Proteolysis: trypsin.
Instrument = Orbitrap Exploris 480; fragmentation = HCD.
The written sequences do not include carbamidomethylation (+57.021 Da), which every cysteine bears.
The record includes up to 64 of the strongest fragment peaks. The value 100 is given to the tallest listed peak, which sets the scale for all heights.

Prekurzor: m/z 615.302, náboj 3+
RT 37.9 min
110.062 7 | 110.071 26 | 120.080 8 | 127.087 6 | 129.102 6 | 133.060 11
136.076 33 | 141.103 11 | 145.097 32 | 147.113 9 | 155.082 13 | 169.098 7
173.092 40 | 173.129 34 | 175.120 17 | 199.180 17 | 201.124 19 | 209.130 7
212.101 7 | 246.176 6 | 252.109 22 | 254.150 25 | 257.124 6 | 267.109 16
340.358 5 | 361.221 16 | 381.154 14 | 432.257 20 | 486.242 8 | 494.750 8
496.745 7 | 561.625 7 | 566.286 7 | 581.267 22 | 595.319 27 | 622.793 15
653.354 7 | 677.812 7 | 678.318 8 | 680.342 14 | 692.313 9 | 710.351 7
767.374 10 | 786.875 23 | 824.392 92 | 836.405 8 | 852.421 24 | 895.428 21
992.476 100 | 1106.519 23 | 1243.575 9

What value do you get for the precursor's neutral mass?
The value is 1842.884 Da, the product of (m/z − 1.00728) and 3.

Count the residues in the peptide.
18 residues in total.

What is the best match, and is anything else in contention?
ATVTVEHNPAGGDYASVR
Conf.: secure, 99%
Other contenders: none

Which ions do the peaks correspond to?
175.120 is y1; 361.221 is y3; 432.257 is y4; 595.319 is y5; 710.351 is y6; 767.374 is y7; 824.392 is y8; 895.428 is y9; 992.476 is y10; 496.745 is y10++; 1106.519 is y11; 1243.575 is y12; 786.875 is y15++; 836.405 is y16++; 173.092 is b2; 852.421 is b8; 677.812 is y13-H2O++; 155.082 is b2-H2O; 254.150 is b3-H2O; 145.097 is a2; 141.103 is internal-PA-CO; 169.098 is internal-PA; 173.129 is internal-TV-CO; 201.124 is internal-TV; 212.101 is internal-NP; 252.109 is internal-HN; 267.109 is internal-EH; 381.154 is internal-EHN; 110.071 is H immonium; 136.076 is Y immonium; 678.318 is y13-H2O++ 13C

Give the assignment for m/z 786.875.
m/z 786.875, ion y15++, the last 15 residues (TVEHNPAGGDYASVR), charge 2+.

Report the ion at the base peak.
m/z 992.476 = y10; the last 10 residues (PAGGDYASVR), charge 1+.